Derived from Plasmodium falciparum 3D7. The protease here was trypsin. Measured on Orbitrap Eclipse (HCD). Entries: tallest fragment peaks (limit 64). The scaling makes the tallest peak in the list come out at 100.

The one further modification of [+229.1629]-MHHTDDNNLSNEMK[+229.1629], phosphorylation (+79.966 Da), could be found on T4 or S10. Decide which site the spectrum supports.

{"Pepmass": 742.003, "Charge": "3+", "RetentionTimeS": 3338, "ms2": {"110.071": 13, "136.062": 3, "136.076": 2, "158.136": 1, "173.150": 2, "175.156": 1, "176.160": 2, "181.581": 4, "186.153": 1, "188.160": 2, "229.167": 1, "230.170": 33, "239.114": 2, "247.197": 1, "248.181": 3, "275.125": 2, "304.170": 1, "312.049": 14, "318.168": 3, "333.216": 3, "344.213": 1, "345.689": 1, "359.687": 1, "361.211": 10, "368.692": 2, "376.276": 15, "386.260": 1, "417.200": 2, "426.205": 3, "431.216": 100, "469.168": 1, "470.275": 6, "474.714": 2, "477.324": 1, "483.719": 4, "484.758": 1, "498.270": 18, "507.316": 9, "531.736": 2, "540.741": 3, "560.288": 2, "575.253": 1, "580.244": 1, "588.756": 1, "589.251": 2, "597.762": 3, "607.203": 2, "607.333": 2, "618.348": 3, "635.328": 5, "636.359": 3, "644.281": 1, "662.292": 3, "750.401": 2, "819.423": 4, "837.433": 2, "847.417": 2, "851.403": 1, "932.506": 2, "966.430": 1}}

Ion evidence (b(5)^2 at 426.205, b(6)^2 at 483.719 and b(7)^2 at 540.741) fits S10, not T4. S10 carries the modification: [+229.1629]-MHHTDDNNLS[+79.9663]NEMK[+229.1629].

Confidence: near certain, 99%
Peak labels: 376.276: y(1) +K[+229.1629]; 507.316: y(2) +M; 636.359: y(3) +E; 750.401: y(4) +N; 361.211: b(1) +[+229.1629]-M; 498.270: b(2) +H; 635.328: b(3) +H; 318.168: b(3)^2; 368.692: b(4)^2 +T; 851.403: b(5) +D; 426.205: b(5)^2; 966.430: b(6) +D; 483.719: b(6)^2; 540.741: b(7)^2 +N; 597.762: b(8)^2 +N; 618.348: y(3)-H2O; 819.423: y(5)-H3PO4; 932.506: y(6)-H3PO4; 359.687: b(4)-H2O^2; 417.200: b(5)-H2O^2; 474.714: b(6)-H2O^2; 531.736: b(7)-H2O^2; 588.756: b(8)-H2O^2; 589.251: b(8)-NH3^2; 333.216: a(1); 470.275: a(2); 607.333: a(3); 469.168: HTDD internal; 110.071: imm. H; 230.170: intact tag